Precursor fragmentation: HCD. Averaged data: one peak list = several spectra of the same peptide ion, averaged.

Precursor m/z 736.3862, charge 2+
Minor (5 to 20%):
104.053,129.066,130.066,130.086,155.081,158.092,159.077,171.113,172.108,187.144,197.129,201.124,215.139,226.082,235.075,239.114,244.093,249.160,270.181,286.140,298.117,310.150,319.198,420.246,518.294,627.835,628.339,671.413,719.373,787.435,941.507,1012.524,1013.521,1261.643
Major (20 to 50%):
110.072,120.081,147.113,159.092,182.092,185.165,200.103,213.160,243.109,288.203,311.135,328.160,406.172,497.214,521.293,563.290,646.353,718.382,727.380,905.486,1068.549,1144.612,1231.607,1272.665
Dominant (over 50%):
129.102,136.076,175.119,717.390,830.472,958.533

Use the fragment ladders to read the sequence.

Neutral mass 1470.758 Da (precursor m/z 736.3862, 2+).

For the y series, read from the C-terminus and start from water plus a proton (19.018):
y1 175.119: +156.101 = R
y2 288.203: +113.084 = L/I
y4 518.294: +230.091 = a gap that may be E + T, or M + V (this step gives no order)
y5 646.353: +128.059 = Q
y6 717.390: +71.037 = A
y7 830.472: +113.082 = L/I
y8 958.533: +128.061 = Q
y9 1144.612: +186.079 = W
y10 1272.665: +128.053 = Q
Gap from the last y ion to MH+: 199.10 = a gap that may be A + Q (this step gives no order)

Take a proton (1.007) as the start and read the b series from the N-terminus:
b2 200.103: +199.096 = a gap that may be A + Q (this step gives no order)
b3 328.160: +128.057 = Q

Together the steps give [gap 199.096]QWQLAQ[gap 230.091]LR, with each open stretch written as its mass. Leu and Ile weigh the same, so both are written L.

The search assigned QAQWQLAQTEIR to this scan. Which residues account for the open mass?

QA weighs 199.096, for the gap of 199.096.
TE weighs 230.090, for the gap of 230.091.
The peptide's calculated mass is 1470.758 Da.

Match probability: 0.99
Ion assignments: 175.12 (y1) | 717.39 (y6) | 830.47 (y7) | 958.53 (y8) | 727.38 (p-H2O++) | 1144.61 (y9) | 159.09 (imm W) | 311.14 (b3-NH3) | 328.16 (b3) | 288.20 (y2) | 182.09 (b2-H2O) | 718.38 (y6 isotope) | 200.10 (b2) | 646.35 (y5) | 497.21 (b4-NH3) | 1272.67 (y10) | 518.29 (y4) | 172.11 (a2) | 719.37 (y6 2nd isotope) | 310.15 (b3-H2O) | 941.51 (y8-NH3) | 158.09 (y1-NH3) | 628.34 (y5-H2O) | 627.84 (y10-H2O++)